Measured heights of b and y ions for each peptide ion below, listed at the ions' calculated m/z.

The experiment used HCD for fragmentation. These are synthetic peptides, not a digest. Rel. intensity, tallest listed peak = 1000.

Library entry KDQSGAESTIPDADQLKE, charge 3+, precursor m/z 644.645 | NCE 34
  148.06   260 y1
  230.11   20 b4++
  244.13   60 b2
  276.16   230 y2
  294.14   40 b6++
  358.66   90 b7++
  372.19   60 b3
  389.24   70 y3
  402.18   20 b8++
  458.22   790 y8++
  514.77   30 y9++
  516.24   100 b5
  587.28   290 b6
  632.33   80 y5
  703.36   230 y6
  716.32   260 b7
  772.35   10 b15++
  803.35   80 b8
  818.39   190 y7
  902.42   10 y17++
  904.40   420 b9
  915.44   1000 y8
  1017.48   110 b10
  1028.53   20 y9

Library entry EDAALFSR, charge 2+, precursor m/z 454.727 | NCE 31
  175.12   140 y1
  245.08   160 b2
  261.66   30 y4++
  262.15   260 y2
  316.11   90 b3
  387.15   20 b4
  409.22   1000 y3
  522.30   910 y4
  593.34   470 y5
  664.38   350 y6
  779.40   90 y7

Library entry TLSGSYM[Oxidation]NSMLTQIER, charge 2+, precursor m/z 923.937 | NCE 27
  175.12   300 y1
  215.14   460 b2
  304.16   400 y2
  417.25   370 y3
  545.30   320 y4
  646.35   570 y5
  701.33   350 y11++
  759.44   530 y6
  816.87   460 y14++
  890.48   470 y7
  977.51   520 y8
  1091.55   1000 y9
  1238.59   820 y10
  1401.65   450 y11
  1632.74   270 y14